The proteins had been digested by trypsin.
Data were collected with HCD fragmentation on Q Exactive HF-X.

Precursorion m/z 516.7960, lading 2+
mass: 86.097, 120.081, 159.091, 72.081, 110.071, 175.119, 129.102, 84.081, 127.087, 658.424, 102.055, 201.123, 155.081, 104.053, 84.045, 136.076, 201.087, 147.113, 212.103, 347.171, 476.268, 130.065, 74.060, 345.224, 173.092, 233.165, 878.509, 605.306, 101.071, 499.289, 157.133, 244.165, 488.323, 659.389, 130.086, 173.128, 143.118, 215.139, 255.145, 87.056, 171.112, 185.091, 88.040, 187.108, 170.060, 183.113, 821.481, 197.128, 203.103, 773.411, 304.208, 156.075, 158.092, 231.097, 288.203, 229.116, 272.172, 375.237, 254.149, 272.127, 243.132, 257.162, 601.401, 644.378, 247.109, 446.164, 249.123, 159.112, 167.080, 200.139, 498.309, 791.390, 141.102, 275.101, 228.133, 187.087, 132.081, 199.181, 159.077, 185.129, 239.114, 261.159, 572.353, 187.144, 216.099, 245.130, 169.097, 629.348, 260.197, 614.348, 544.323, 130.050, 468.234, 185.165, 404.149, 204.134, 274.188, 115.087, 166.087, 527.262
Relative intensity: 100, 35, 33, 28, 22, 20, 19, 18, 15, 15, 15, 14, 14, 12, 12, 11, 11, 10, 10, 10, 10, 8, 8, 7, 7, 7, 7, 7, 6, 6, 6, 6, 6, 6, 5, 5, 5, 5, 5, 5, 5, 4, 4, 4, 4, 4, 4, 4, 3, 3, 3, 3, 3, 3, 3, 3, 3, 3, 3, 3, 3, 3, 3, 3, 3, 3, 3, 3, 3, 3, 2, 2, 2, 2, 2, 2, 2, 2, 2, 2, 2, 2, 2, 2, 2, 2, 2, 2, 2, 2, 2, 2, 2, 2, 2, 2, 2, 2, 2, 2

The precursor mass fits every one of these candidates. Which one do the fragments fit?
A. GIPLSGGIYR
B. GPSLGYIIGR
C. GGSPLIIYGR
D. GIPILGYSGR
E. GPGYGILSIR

Selected: E, GPGYGILSIR. Matched b and y ion counts: 2 for A, 4 for B, 1 for C, 2 for D and 10 for E.

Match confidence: 0.99
Explained peaks:
  86.10 Imm-L/I
  127.09 a2
  136.08 Imm-Y
  155.08 b2
  158.09 y1-NH3
  175.12 y1
  212.10 b3
  288.20 y2
  375.24 y3
  488.32 y4
  527.26 b6-H2O
  601.40 y5
  658.42 y6
  821.48 y7
  878.51 y8
Apparently also in the isolation window: KQQMLEWEMAVR (3+, m/z 516.93): b2 257.16, y2 274.19, y3 345.22, y4 476.27, y5 605.31, b5 629.35, y6 791.39